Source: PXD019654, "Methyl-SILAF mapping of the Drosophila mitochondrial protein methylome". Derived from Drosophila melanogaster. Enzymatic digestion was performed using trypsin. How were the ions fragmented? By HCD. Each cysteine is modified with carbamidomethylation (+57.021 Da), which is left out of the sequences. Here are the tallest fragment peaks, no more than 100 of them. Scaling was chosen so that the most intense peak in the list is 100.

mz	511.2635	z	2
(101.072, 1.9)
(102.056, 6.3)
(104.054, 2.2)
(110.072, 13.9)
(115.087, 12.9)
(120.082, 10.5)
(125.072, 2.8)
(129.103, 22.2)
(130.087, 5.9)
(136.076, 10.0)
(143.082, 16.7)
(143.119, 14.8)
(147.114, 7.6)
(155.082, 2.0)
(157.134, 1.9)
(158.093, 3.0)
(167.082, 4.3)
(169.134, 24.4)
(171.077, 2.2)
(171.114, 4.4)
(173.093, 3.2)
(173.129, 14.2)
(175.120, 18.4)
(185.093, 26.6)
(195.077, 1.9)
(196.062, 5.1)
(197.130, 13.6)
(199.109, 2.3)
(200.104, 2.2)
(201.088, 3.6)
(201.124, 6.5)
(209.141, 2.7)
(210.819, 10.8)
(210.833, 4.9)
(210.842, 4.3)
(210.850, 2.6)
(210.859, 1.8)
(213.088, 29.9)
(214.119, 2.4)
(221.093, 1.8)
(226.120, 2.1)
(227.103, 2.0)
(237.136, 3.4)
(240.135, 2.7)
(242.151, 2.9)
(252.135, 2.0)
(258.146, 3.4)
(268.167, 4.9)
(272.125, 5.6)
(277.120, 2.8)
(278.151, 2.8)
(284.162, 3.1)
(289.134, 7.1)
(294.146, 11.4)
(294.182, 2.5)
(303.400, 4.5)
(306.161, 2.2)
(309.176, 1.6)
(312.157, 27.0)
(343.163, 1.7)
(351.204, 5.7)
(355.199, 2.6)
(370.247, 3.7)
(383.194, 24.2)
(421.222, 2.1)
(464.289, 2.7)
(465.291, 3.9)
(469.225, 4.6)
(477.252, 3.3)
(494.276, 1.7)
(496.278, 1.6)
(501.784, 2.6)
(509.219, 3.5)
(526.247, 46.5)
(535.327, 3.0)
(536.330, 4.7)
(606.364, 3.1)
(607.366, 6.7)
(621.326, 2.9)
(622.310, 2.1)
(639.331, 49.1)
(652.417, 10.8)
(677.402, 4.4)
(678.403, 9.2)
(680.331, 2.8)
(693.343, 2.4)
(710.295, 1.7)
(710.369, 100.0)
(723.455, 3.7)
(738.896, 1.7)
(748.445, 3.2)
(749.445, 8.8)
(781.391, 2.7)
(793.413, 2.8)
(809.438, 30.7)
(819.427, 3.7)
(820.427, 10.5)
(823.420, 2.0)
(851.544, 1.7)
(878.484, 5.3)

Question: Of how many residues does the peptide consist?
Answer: 9 residues long.

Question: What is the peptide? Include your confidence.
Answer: DPVAIGYMR (very strong, 99%)

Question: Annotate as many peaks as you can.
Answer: 104.054: immonium M; 136.076: immonium Y; 143.119: int(VA-28); 158.093: y1-17; 169.134: int(PV-28); 171.114: int(VA); 175.120: y1; 185.093: a2; 195.077: b2-18; 197.130: int(PV); 213.088: b2; 221.093: int(GY); 242.151: int(AIG); 268.167: int(PVA); 284.162: a3; 289.134: y2-17; 294.146: b3-18; 306.161: y2; 312.157: b3; 355.199: a4; 383.194: b4; 469.225: y3; 496.278: b5; 509.219: y4-17; 526.247: y4; 622.310: y5-17; 639.331: y5; 693.343: y6-17; 710.369: y6; 809.438: y7
Probable second peptide in the scan: AAEAAAALGFK, 2+, precursor 510.28. Ions: 143.082: b2; 147.114: y1; 272.125: b3; 294.182: y2; 343.163: b4; 351.204: y3; 464.289: y4; 535.327: y5; 606.364: y6; 677.402: y7